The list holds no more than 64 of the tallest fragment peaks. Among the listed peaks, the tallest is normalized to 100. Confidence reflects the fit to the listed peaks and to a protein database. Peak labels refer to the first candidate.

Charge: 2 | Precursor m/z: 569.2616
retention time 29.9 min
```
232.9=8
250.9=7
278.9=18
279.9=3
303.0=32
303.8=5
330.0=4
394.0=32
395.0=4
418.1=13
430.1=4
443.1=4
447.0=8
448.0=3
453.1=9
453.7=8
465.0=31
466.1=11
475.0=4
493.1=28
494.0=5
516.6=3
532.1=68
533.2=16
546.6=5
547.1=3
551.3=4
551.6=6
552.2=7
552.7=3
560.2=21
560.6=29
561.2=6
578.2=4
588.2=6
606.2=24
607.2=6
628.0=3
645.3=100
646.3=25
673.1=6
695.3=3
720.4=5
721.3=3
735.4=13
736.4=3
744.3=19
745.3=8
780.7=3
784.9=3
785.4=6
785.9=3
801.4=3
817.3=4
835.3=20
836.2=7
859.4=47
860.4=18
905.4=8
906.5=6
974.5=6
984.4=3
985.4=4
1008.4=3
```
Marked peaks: b2 at 278.9 | y2 at 303.0 | b3 at 394.0 | b3 13C at 395.0 | y3 at 418.1 | y7^2+ at 430.1 | b4-H2O at 475.0 | b4 at 493.1 | b4 13C at 494.0 | y4 at 532.1 | y4 13C at 533.2 | p-H2O^2+ at 560.2 | a5 at 578.2 | b5-H2O at 588.2 | b5 at 606.2 | b5 13C at 607.2 | y5 at 645.3 | y5 13C at 646.3 | b6 at 720.4 | y6 at 744.3 | y6 13C at 745.3 | b7-H2O at 817.3 | b7 at 835.3 | b7 13C at 836.2 | y7 at 859.4 | y7 13C at 860.4 | y8 at 974.5
Top hit: YDDVLNDQR
Conf.: almost certain, 99%
Monoisotopic mass: 1136.5098 Da; Matched intensity: 69%; Backbone bonds with an ion: 7 of 8; Neutral mass: 1136.509 Da; Order not shown by the fragments: Q8-R9

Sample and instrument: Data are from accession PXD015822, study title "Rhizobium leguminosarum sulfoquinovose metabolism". Taxonomy: Rhizobium cf. leguminosarum. Conditions of this sample: material: whole cell lysate; treatment: sulfoquinovose. Digestion of the proteins employed trypsin. MS2 spectra: CID, acquired on LTQ Orbitrap Elite. Fragment masses are of low resolution, good to about 0.5 m/z.